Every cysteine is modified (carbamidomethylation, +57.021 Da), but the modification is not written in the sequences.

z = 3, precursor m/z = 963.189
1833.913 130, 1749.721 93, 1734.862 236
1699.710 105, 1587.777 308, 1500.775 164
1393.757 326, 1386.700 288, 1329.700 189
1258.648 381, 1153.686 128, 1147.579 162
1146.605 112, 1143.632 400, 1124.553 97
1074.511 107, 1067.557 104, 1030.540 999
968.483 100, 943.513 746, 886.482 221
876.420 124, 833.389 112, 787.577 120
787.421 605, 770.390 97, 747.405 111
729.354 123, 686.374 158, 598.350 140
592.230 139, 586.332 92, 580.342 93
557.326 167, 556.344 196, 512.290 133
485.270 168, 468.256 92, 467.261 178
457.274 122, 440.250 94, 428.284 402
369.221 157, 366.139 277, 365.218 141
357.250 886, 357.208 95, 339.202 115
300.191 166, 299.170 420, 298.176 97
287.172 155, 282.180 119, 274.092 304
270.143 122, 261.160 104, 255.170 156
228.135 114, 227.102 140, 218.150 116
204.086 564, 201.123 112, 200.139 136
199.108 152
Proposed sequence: unidentified

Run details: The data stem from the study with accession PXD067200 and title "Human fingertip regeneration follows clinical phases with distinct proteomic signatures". Biological source: Homo sapiens. Experimental condition: material: wound fluid; clinical group: fingertip amputation wound; treatment: silicone finger cap. enzyme=trypsin. Measured on Q Exactive HF.